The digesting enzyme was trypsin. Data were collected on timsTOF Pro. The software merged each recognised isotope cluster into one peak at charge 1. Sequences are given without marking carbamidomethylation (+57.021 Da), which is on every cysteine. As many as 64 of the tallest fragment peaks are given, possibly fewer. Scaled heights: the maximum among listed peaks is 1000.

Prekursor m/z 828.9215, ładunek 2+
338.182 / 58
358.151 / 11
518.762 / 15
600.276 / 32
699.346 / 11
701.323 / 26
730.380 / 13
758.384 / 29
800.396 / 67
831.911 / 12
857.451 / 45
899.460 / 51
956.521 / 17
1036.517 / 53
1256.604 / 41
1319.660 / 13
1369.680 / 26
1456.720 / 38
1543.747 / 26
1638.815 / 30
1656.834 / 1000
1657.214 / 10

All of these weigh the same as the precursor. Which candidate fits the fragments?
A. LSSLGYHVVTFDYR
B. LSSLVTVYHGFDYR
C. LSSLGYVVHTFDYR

A

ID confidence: 99%
Fragment assignments: y2+ 338.182, y4+ 600.276, y5+ 701.323, y6+ 800.396, y7+ 899.460, y8+ 1036.517, y8++ 518.762, y10+ 1256.604, y11+ 1369.680, y12+ 1456.720, y13+ 1543.747, b7+ 758.384, b8+ 857.451, b9+ 956.521, b12+ 1319.660, prec+ 1656.834, internal GYH 358.151